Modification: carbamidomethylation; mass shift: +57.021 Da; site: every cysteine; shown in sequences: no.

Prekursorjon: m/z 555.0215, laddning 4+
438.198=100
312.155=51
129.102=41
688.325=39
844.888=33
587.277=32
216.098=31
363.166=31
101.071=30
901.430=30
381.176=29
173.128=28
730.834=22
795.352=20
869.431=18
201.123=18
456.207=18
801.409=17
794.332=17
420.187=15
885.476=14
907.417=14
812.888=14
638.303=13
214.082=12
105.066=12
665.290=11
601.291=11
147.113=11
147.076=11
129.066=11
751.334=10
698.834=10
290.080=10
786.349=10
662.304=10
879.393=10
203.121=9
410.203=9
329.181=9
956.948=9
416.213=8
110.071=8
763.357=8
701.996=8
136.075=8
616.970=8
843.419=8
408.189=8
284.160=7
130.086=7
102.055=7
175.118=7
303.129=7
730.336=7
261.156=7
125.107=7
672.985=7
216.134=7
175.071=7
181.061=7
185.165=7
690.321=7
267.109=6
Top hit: LSSQLVEHCQKLEEQM[+15.9949]NK [99%]
Molecular formula: C91H153N27O33S2; Theoretical neutral mass: 2216.0566 Da; Mass error: +0.2 ppm; Matched intensity: 45%; Bond coverage: 13 of 17; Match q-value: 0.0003; Protein's organism: Homo sapiens
Assignments:
147.113 → y1
261.156 → y2
408.189 → y3
665.290 → y5
794.332 → y6
907.417 → y7
662.304 → y10²⁺
730.834 → y11²⁺
795.352 → y12²⁺
844.888 → y13²⁺
901.430 → y14²⁺
601.291 → y14³⁺
672.985 → y16³⁺
701.996 → y17³⁺
201.123 → b2
416.213 → b4
129.102 → y1-H2O
130.086 → y1-NH3
730.336 → y6-CH4SO
843.419 → y7-CH4SO
698.834 → y11-CH4SO²⁺
763.357 → y12-CH4SO²⁺
786.349 → y12-H2O²⁺
812.888 → y13-CH4SO²⁺
869.431 → y14-CH4SO²⁺
956.948 → y15-NH3²⁺
173.128 → a2
303.129 → SSQ internal
329.181 → SQL internal
101.071 → imm Q
102.055 → imm E
110.071 → imm H

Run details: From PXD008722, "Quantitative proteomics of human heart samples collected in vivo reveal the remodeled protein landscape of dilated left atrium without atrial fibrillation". Organism(s): Homo sapiens. Conditions of this sample: material: right atrium biopsy; clinical group: mitral valve regurgitation; fraction: 8. Protein cleavage by trypsin. Spectra were recorded on Q Exactive using HCD fragmentation.